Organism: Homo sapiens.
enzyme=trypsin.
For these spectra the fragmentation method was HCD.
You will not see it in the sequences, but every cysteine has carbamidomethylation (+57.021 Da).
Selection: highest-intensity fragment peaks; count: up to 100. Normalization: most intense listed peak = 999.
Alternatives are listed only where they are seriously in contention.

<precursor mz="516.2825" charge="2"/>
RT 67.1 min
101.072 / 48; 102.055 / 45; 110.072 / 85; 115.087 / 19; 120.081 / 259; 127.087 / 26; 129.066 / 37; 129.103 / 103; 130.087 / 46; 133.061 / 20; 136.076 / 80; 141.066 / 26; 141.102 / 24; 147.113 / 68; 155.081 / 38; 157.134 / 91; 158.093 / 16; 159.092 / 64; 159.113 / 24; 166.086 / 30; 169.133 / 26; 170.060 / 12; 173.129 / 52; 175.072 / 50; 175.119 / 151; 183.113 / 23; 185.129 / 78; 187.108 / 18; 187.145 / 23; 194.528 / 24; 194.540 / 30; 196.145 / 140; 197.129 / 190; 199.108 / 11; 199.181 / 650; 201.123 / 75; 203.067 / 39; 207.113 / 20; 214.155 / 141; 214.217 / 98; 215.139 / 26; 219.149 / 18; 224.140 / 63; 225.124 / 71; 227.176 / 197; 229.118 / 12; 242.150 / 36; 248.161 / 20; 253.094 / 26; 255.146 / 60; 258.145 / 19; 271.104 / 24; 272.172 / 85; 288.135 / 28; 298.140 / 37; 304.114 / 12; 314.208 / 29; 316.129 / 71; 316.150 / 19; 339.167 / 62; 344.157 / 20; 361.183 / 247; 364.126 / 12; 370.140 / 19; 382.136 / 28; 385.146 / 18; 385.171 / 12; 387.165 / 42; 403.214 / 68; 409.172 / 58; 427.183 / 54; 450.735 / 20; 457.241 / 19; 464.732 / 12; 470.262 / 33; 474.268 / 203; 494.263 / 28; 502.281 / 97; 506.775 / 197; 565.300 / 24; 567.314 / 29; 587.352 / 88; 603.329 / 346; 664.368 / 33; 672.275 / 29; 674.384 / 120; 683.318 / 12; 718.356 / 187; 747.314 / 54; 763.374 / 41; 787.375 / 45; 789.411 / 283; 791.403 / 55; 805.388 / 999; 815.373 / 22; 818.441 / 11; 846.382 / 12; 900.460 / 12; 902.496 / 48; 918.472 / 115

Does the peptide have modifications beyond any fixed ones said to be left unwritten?
Modified: yes (deamidation on N4).

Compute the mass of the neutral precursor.
1030.550 Da, found by subtracting 1.00728 from the m/z and multiplying the difference by 2.

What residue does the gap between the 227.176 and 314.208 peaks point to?
Gap: 87.032 | Match: serine (S) | Residue mass: 87.032

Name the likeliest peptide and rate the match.
LLSN(deam)TVMPR, very strong

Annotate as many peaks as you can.
y7: 805.388
a2: 199.181
y5: 603.329
b2: 227.176
y6: 718.356
y1: 175.119
y8: 918.472
y4: 502.281
y2: 272.172
int(LS): 201.123
y3: 403.214
y2-NH3: 255.146
int(LS-CO): 173.129
int(SN(deam)-CO): 175.072
y7-H2O: 787.375
int(SN(deam)): 203.067
int(LSN(deam)-H2O): 298.140
b3: 314.208
int(LS-H2O): 183.113
y8-H2O²⁺: 450.735
int(LSN(deam)): 316.150
y1-NH3: 158.093
int(SN(deam)T): 304.114
y8-H2O: 900.460

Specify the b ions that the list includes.
b2 and b3.

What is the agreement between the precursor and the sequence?
The theoretical value, m/z 516.2813, yields a relative error of +2.3 ppm.

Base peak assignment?
Peak m/z 805.388 -> y7: the last 7 residues (SNTVMPR), charge 1+.

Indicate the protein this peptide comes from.
Catenin alpha-1 (CTNNA1, P35221), residues 578 to 586.